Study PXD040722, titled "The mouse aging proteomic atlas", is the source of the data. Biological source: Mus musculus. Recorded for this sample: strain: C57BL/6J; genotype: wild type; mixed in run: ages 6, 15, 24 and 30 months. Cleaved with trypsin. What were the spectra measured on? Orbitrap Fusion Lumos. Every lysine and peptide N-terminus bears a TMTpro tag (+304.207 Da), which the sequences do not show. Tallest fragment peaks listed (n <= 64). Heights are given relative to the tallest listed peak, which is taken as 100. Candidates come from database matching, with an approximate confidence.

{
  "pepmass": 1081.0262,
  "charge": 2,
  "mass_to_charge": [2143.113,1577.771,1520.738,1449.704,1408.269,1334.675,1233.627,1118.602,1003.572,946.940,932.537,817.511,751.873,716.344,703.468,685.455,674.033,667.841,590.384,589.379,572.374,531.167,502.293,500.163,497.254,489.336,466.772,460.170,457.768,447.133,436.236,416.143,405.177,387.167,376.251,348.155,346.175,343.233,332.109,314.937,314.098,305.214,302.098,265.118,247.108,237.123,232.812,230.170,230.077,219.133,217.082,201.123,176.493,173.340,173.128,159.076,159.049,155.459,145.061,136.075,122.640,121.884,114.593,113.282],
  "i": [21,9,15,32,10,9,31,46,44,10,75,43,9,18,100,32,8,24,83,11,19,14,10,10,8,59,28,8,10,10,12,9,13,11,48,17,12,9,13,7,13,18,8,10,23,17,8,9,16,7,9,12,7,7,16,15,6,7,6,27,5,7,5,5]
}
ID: ALTINDADDTDAGTYTVT (confident)
Mods: only the fixed ones
Elemental formula: C85[13C]7H146N20[15N]2O37
Monoisotopic mass: 2160.0395 Da
Precursor mass error: -0.8 ppm
Share of listed intensity explained: 70%
Bond coverage: 14 of 17
Species: Mus musculus
Precursor neutral mass: 2160.038 Da
Order not fixed by the main ion series: T14-T16, V17-T18
Assigned peaks:
219.133: y2+
376.251: b1+
489.336: b2+
590.384: b3+
703.468: b4+
817.511: b5+
932.537: b6+
1003.572: b7+
1118.602: b8+
1233.627: b9+
1334.675: b10+
1449.704: b11+
1520.738: b12+
1577.771: b13+
201.123: y2-H2O+
572.374: b3-H2O+
685.455: b4-H2O+
159.076: GT internal
217.082: DT internal
230.077: ND internal
237.123: TY-CO internal
247.108: TY-H2O internal
265.118: TY internal
302.098: DAD internal
314.098: DDT-H2O internal
332.109: DDT internal
416.143: NDAD internal
447.133: DDTD internal
136.075: immonium Y
305.214: tag ion